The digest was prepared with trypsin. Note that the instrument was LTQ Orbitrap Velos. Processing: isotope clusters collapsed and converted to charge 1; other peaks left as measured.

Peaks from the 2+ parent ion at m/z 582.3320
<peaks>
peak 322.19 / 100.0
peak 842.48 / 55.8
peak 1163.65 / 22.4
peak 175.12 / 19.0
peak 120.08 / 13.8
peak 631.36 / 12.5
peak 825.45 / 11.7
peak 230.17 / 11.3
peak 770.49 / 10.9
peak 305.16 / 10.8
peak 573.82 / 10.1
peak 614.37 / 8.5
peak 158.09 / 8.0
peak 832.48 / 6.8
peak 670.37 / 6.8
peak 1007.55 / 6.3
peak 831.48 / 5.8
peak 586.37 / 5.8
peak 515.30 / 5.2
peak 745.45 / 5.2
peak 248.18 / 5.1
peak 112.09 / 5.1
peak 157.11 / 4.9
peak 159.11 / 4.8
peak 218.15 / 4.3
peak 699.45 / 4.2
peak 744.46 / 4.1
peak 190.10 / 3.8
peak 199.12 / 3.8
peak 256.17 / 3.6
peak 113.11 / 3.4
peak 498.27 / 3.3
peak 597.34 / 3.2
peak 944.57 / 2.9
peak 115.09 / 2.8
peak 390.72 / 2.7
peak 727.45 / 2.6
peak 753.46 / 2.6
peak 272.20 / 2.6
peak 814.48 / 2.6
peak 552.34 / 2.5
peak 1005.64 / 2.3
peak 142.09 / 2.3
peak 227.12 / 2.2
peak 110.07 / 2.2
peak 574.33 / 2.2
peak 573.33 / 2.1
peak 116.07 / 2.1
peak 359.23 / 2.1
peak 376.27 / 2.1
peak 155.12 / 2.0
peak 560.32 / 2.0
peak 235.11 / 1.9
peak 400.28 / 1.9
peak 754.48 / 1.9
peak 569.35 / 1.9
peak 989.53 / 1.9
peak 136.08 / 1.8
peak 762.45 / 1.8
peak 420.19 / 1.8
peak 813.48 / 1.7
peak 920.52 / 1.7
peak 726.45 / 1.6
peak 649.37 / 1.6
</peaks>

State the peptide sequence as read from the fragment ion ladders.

The precursor is at m/z 582.3320, its charge is 2+, and its neutral mass is 1162.649 Da.

Take water plus a proton (19.018) as the start and read the y series from the C-terminus:
y1 175.12: +156.10 = R
y2 322.19: +147.07 = F
y? 649.37: +327.18 = residues not identified by this step
y? 762.45: +113.08 = L/I
y? 920.52: +158.07 = a mass that would fit A + S, or G + T
y? 1007.55: +87.03 = S
Gap between the last y ion and the whole peptide (MH+): 156.11 = R

In the b series, reading runs from the N-terminus and begins at a proton (1.007):
b? 515.30: +514.29 = residues not identified by this step
b? 614.37: +99.07 = V
b? 727.45: +113.08 = L/I
b? 842.48: +115.03 = D
Taking water and the last b ion from MH+ leaves 303.17 = a mass that would fit F + R

These singly charged ions give only part of the sequence: RS[158.07]LVLDFR. L is written for L/I.

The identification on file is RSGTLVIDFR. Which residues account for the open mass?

The gap of 158.07 is GT, calculated 158.069.
Total: 1162.646 Da calculated, 1162.649 Da from the precursor.

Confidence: 0.99
Annotation:
* 175.12 = y1
* 322.19 = y2
* 649.37 = y5
* 762.45 = y6
* 920.52 = y8
* 1007.55 = y9
* 515.30 = b5
* 614.37 = b6
* 727.45 = b7
* 842.48 = b8
* 989.53 = b9
* 157.11 = y1-H2O
* 158.09 = y1-NH3
* 305.16 = y2-NH3
* 420.19 = y3-NH3
* 631.36 = y5-H2O
* 227.12 = b2-NH3
* 498.27 = b5-NH3
* 597.34 = b6-NH3
* 825.45 = b8-NH3
* 586.37 = a6
* 699.45 = a7
* 814.48 = a8
* 573.33 = precursor-H2O++
* 573.82 = precursor-NH3++
* 1163.65 = precursor
* 112.09 = imm R-NH3
* 120.08 = imm F